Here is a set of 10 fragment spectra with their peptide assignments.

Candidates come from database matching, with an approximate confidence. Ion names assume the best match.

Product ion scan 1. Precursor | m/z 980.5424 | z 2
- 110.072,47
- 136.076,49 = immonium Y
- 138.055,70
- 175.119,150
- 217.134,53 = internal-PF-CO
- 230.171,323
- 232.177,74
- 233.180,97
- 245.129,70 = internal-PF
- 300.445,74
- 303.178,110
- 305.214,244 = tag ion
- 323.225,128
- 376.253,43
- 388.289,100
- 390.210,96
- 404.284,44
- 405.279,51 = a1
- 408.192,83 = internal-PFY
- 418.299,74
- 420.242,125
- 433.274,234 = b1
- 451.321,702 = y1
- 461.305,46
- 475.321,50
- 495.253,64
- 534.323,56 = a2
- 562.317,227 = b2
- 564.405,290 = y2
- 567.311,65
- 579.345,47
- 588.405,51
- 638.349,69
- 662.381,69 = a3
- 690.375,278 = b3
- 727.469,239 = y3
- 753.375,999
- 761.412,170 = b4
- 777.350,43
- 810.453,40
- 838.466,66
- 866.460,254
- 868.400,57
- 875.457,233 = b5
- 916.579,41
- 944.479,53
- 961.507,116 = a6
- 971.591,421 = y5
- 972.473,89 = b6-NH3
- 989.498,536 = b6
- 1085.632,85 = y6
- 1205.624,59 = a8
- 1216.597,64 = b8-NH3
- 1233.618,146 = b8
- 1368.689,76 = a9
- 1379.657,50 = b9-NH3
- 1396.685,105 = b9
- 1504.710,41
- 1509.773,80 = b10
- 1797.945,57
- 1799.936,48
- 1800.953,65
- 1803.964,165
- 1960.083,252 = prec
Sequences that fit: {"[TMTpro]-QEQANNPFYIK[TMTpro]": "99%"}
Modified residues: a TMTpro tag on the N-terminus and a TMTpro tag on K11 | Backbone bonds with an ion: 9 of 10 | Order not shown by the fragments: P7-F8

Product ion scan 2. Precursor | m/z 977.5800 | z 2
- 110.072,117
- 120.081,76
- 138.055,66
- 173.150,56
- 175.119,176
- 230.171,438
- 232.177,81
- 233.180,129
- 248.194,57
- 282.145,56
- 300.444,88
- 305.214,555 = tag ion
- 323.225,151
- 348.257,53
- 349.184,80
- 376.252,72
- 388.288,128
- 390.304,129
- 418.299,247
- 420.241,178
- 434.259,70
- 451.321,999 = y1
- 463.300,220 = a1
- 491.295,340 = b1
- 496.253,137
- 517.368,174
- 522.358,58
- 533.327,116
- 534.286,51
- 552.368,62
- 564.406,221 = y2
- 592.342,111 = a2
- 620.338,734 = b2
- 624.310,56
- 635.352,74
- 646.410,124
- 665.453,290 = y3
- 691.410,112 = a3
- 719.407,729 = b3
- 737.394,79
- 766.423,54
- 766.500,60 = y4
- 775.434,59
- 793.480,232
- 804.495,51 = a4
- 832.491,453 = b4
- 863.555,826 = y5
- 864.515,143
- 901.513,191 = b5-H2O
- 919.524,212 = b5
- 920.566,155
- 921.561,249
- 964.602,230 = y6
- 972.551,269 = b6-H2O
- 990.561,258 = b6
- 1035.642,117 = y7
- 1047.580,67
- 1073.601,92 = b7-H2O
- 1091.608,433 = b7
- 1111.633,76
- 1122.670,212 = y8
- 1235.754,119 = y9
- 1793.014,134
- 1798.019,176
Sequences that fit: {"[TMTpro]-WEVLSATPTTIK[TMTpro]": "99%"}
Modified residues: a TMTpro tag on the N-terminus and a TMTpro tag on K12 | Backbone bonds with an ion: 11 of 11 | Order not shown by the fragments: none

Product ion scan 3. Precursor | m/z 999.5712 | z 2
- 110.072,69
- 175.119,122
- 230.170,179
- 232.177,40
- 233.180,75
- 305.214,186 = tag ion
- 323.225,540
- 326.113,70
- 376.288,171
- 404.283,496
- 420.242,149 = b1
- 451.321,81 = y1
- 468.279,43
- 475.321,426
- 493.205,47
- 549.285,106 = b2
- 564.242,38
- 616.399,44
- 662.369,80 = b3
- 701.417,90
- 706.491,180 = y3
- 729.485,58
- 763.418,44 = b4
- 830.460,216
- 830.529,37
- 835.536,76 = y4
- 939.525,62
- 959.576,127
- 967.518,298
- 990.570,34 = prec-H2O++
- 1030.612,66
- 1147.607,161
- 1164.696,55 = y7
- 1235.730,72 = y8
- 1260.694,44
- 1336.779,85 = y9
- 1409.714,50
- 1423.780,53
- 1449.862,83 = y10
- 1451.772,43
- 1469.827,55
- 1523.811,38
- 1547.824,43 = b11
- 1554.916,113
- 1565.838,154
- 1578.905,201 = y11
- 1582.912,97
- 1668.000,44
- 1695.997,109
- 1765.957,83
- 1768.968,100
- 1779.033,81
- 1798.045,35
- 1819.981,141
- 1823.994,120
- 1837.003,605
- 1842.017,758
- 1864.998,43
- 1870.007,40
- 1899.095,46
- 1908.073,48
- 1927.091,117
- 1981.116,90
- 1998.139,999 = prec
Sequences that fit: {"[TMTpro]-DELTASLEEVRK[TMTpro]": "90%"}
Modified residues: a TMTpro tag on the N-terminus and a TMTpro tag on K12 | Backbone bonds with an ion: 8 of 11 | Order not shown by the fragments: S6-E8, V10-R11

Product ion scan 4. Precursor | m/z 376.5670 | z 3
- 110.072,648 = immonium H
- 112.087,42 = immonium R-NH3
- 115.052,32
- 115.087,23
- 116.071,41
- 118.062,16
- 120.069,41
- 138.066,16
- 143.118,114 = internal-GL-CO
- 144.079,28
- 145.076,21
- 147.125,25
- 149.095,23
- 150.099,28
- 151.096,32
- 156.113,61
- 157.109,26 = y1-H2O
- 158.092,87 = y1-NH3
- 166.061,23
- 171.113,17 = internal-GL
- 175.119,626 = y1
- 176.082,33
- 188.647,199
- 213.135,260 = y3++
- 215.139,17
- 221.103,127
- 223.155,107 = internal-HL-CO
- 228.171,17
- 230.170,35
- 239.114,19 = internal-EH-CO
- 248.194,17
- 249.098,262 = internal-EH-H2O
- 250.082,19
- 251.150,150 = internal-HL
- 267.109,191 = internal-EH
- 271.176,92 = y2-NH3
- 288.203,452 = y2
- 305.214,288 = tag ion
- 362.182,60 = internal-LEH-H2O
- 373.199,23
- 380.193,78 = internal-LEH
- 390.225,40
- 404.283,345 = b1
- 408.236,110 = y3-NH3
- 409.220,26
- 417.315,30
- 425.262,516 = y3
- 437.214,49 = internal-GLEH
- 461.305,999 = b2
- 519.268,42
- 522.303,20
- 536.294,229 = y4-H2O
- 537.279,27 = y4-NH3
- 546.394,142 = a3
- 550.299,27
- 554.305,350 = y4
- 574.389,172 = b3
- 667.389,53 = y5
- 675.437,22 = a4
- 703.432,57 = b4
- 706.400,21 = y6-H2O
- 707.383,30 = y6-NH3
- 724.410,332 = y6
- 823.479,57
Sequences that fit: {"[TMTpro]-VGLEHLR": "99%"}
Modified residues: a TMTpro tag on the N-terminus | Backbone bonds with an ion: 6 of 6 | Order not shown by the fragments: none

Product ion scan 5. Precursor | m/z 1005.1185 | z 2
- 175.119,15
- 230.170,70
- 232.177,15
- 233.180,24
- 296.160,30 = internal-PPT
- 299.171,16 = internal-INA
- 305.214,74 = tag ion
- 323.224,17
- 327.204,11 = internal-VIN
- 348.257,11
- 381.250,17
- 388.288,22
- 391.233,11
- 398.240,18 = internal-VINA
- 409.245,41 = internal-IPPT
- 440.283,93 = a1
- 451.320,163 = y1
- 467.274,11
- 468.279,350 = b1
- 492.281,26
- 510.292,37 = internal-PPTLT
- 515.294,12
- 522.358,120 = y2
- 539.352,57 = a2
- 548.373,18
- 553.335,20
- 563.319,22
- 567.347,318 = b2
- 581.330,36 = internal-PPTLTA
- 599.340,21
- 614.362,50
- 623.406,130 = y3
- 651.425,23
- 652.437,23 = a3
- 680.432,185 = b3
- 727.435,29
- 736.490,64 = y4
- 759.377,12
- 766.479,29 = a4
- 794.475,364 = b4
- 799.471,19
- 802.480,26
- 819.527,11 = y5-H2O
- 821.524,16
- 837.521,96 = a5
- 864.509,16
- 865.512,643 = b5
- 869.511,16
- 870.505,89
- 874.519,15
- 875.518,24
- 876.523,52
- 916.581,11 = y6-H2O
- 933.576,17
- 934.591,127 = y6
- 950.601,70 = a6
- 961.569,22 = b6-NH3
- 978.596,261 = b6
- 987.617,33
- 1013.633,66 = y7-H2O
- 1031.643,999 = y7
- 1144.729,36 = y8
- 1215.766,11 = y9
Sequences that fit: {"[TMTpro]-YVINAIPPTLTAK[TMTpro]": "99%"}
Modified residues: a TMTpro tag on the N-terminus and a TMTpro tag on K13 | Backbone bonds with an ion: 11 of 12 | Order not shown by the fragments: P8-T9

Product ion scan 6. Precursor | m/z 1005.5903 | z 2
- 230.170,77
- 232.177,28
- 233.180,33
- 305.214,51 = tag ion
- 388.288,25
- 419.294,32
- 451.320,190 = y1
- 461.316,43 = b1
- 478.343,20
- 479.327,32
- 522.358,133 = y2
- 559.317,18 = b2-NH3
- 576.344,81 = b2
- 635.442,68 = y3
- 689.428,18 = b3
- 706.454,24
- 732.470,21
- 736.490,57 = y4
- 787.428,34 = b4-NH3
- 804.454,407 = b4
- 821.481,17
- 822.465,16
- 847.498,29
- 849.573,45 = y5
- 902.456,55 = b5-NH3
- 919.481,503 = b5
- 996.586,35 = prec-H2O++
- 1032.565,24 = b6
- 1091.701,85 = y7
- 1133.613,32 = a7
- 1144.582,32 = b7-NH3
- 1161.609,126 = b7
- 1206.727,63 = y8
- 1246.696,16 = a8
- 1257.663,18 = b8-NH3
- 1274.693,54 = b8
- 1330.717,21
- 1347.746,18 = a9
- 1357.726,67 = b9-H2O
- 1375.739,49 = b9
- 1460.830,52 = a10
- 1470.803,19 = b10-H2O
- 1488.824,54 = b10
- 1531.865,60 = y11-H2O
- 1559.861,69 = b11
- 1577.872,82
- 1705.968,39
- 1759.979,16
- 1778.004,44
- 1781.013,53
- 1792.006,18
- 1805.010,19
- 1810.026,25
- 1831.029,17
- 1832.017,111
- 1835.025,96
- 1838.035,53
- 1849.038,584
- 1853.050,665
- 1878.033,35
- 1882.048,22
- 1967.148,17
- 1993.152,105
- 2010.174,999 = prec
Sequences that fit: {"[TMTpro]-RDIDDLELTLAK[TMTpro]": "99%"}
Modified residues: a TMTpro tag on the N-terminus and a TMTpro tag on K12 | Backbone bonds with an ion: 11 of 11 | Order not shown by the fragments: none

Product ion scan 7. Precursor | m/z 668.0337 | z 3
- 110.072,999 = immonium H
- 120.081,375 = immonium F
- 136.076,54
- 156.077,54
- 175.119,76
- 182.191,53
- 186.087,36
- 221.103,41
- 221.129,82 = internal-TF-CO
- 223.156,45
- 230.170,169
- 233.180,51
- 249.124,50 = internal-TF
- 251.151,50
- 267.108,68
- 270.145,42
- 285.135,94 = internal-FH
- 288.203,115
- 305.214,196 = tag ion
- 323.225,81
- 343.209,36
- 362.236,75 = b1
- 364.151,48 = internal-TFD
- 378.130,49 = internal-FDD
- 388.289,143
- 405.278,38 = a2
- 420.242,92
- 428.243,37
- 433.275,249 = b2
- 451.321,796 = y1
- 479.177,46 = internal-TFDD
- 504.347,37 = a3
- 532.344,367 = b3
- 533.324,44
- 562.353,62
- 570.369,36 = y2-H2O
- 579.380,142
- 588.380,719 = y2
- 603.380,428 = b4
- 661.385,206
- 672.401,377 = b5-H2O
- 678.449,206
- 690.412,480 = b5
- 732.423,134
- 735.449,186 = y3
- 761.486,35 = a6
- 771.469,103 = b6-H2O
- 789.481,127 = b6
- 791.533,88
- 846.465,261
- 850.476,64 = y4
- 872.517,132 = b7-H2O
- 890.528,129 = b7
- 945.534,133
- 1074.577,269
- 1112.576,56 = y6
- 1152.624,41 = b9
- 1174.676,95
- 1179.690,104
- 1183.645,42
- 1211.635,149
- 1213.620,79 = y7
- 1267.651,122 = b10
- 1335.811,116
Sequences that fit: {"[TMTpro]-GAVASVTFDDFHK[TMTpro]": "99%"}
Modified residues: a TMTpro tag on the N-terminus and a TMTpro tag on K13 | Backbone bonds with an ion: 11 of 12 | Order not shown by the fragments: F8-D9

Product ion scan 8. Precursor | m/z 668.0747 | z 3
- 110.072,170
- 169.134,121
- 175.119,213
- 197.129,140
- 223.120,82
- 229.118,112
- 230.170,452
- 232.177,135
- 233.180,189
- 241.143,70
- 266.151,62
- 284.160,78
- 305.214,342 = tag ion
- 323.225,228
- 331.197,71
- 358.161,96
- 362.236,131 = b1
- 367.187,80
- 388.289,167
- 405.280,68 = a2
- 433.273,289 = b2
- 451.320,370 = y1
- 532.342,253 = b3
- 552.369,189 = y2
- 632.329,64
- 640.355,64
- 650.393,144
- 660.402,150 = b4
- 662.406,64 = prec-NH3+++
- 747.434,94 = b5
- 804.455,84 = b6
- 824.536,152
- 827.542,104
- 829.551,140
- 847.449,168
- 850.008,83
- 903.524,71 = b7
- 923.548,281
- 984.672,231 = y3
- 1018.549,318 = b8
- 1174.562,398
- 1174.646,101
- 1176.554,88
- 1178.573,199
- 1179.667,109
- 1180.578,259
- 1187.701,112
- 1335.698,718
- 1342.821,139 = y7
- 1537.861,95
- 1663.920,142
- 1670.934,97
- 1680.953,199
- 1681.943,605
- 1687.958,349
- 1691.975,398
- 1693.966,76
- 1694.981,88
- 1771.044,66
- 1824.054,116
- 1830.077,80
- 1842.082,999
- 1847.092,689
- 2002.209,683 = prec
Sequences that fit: {"[TMTpro]-GAVQSGVDK[TMTpro]TK[TMTpro]": "99%"}
Modified residues: a TMTpro tag on the N-terminus, a TMTpro tag on K9 and a TMTpro tag on K11 | Backbone bonds with an ion: 10 of 10 | Order not shown by the fragments: none

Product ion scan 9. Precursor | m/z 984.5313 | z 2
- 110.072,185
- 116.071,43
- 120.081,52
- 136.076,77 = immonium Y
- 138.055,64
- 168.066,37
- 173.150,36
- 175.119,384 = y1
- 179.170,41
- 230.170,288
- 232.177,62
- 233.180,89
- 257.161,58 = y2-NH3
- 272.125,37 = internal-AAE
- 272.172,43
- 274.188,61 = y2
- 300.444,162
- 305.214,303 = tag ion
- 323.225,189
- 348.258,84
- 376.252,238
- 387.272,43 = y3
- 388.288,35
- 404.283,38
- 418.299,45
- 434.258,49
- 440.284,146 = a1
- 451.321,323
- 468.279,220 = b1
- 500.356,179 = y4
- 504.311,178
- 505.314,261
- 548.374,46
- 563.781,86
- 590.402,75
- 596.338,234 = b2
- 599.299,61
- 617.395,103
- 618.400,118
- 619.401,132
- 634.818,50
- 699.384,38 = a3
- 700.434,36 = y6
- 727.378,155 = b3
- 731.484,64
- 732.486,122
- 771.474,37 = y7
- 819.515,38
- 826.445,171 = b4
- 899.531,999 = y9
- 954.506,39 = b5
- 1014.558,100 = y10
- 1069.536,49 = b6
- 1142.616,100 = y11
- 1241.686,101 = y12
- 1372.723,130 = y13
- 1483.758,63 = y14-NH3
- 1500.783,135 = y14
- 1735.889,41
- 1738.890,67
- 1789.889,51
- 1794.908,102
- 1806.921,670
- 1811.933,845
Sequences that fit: {"[TMTpro]-YQMVQDGAAAELLVR": "99%"}
Modified residues: a TMTpro tag on the N-terminus | Backbone bonds with an ion: 12 of 14 | Order not shown by the fragments: G7-A8, A10-E11

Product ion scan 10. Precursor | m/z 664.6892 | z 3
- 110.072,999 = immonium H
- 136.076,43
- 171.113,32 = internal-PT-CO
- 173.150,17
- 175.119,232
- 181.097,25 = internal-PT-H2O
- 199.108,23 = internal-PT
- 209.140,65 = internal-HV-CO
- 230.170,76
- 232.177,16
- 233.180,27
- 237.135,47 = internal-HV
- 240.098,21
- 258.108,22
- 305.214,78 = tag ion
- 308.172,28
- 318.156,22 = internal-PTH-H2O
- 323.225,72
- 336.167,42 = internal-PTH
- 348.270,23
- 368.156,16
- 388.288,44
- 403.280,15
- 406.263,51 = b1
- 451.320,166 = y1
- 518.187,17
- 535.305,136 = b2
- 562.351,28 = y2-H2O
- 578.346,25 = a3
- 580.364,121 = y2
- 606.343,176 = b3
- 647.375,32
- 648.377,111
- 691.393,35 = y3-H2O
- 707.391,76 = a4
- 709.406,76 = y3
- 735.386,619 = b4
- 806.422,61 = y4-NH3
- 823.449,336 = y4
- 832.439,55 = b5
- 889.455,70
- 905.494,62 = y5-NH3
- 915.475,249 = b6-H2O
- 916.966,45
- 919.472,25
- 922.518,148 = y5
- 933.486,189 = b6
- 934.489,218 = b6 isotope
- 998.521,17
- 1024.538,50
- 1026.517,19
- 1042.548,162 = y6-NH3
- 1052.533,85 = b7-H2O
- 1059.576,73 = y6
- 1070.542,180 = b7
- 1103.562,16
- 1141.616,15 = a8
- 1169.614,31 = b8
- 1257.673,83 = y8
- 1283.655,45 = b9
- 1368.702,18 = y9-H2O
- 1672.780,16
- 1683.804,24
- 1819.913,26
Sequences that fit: {"[TMTpro]-TEAEPTHVNEEK[TMTpro]": "99%"}
Modified residues: a TMTpro tag on the N-terminus and a TMTpro tag on K12 | Backbone bonds with an ion: 11 of 11 | Order not shown by the fragments: none

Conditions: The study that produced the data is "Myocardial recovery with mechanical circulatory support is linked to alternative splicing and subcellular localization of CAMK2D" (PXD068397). Species: Homo sapiens. Peptides were generated by digestion with trypsin. Acquisition was done on Q Exactive HF-X. Fragment m/z values are singly charged equivalents where a charge could be assigned, and as recorded otherwise.